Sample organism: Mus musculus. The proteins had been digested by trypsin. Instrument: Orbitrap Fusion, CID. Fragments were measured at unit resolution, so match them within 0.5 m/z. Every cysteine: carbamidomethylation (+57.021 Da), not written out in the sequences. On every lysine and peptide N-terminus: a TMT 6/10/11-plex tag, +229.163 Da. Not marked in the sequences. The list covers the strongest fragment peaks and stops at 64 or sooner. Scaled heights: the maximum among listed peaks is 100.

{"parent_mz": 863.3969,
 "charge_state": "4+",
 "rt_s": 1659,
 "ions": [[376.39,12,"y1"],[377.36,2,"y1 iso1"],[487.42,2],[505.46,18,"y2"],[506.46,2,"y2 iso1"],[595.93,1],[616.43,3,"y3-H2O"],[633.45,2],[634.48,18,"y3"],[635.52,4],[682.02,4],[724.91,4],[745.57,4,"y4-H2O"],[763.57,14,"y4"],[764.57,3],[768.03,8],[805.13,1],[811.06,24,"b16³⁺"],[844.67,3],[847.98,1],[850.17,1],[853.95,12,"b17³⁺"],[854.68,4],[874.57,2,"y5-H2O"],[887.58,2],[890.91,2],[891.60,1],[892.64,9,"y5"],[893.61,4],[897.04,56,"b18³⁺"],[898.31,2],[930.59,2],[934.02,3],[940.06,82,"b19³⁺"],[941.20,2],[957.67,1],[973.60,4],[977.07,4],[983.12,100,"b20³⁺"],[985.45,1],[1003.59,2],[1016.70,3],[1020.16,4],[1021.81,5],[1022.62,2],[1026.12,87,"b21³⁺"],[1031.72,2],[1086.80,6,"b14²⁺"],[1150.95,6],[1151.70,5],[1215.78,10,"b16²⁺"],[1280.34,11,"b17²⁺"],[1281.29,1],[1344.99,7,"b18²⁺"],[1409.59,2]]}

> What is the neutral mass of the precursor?
(m/z − 1.00728) × 4 = 3449.558 Da.

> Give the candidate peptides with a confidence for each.
- QAHSEEEKEEEEEEEEEEEEEK (prob. 99%)